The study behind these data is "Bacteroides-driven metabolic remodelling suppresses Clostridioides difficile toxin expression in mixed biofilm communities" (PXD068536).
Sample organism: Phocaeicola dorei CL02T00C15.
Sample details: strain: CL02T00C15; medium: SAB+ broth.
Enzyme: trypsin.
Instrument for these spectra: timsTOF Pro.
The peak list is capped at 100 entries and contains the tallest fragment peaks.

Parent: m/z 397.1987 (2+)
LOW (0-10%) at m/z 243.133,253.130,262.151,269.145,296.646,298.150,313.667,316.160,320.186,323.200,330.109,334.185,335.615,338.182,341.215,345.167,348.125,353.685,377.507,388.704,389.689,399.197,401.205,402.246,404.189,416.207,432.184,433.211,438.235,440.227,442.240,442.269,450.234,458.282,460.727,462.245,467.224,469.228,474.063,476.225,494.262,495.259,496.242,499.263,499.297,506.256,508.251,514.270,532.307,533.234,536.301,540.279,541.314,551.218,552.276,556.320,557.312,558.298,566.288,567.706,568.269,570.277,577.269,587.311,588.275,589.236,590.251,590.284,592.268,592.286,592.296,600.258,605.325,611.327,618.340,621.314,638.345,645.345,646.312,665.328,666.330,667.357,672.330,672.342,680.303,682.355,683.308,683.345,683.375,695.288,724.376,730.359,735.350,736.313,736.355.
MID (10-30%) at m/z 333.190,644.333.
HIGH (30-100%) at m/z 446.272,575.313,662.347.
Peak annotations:
mz,ion
262.151,y2 +SR
333.190,y3 +A
446.272,y4 +I
575.313,y5 +E
662.347,y6 +S
348.125,b3 +MSE
316.160,y3-NH3
557.312,y5-H2O
644.333,y6-H2O
330.109,b3-H2O
243.133,int(EI)
401.205,int(SEIA)
Candidate peptides:
#1 MSEIASR, confident, 99%
Source protein: Acyl carrier protein (acpP, A0A076J3E2)
Organism: Phocaeicola dorei